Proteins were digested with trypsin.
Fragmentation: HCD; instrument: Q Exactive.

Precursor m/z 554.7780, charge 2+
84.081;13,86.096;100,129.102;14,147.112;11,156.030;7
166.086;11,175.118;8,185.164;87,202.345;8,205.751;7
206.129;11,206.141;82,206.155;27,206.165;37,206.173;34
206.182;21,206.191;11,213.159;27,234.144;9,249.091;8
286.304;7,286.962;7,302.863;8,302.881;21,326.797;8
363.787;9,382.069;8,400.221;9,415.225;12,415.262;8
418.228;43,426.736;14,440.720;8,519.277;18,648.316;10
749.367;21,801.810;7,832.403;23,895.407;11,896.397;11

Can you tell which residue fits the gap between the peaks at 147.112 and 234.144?
The spacing of 87.032 matches serine (S), whose residue mass is 87.032.

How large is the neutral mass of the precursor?
The neutral mass is 1107.541 Da, from (m/z − 1.00728) × 2.

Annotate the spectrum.
147.112 y1 +K
234.144 y2 +S
418.228 y4 +PS
519.277 y5 +T
648.316 y6 +Q[+0.9840]
749.367 y7 +T
896.397 y8 +M[+15.9949]
213.159 b2 +IV
129.102 y1-H2O
400.221 y4-H2O
832.403 y8-CH4SO
185.164 a2
249.091 internal M[+15.9949]T
84.081 K-NH3 immonium
86.096 L/I immonium

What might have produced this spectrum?
IVM[+15.9949]TQ[+0.9840]TPSSK (prob. 0.99)

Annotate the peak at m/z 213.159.
The peak at m/z 213.159 is b2: the first 2 residues (IV), charge 1+.